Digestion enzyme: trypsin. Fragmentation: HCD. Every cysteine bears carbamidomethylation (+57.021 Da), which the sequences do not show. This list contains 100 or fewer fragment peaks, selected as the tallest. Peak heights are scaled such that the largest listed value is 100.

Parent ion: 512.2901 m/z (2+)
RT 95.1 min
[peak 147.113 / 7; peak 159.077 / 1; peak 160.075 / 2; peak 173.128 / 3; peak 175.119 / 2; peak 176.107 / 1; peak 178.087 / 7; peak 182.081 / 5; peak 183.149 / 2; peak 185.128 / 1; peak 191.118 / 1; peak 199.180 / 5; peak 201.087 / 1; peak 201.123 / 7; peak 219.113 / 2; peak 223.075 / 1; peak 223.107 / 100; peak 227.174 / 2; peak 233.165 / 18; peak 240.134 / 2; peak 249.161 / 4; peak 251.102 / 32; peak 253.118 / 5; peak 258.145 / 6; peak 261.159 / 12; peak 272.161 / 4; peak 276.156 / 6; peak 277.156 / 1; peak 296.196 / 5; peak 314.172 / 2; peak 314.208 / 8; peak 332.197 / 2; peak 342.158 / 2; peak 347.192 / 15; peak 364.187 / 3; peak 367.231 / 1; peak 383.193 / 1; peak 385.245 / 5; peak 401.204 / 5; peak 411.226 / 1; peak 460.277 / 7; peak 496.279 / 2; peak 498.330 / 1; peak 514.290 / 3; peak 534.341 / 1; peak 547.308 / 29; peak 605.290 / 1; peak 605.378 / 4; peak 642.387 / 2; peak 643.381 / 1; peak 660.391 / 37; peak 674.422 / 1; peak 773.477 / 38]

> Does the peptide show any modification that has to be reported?
No, there is none to report.

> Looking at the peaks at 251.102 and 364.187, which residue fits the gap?
Difference 113.085, in line with leucine or isoleucine (L/I) (residue mass 113.084).

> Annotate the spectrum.
147.113 y1; 173.128 int LS-28; 185.128 int LA; 199.180 int IL-28; 201.087 int AE; 201.123 int LS; 223.107 a2; 227.174 int IL; 249.161 int YI-28; 251.102 b2; 258.145 y2-18; 272.161 int SLA; 276.156 y2; 277.156 int YI; 296.196 int ILS-18; 314.172 int LAE; 314.208 int ILS; 347.192 y3; 364.187 b3; 385.245 int LSLA; 401.204 int SLAE; 460.277 y4; 547.308 y5; 642.387 y6-18; 660.391 y6; 773.477 y7

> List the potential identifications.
{"SYILSLAEK": "99%"}

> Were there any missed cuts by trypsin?
None were missed.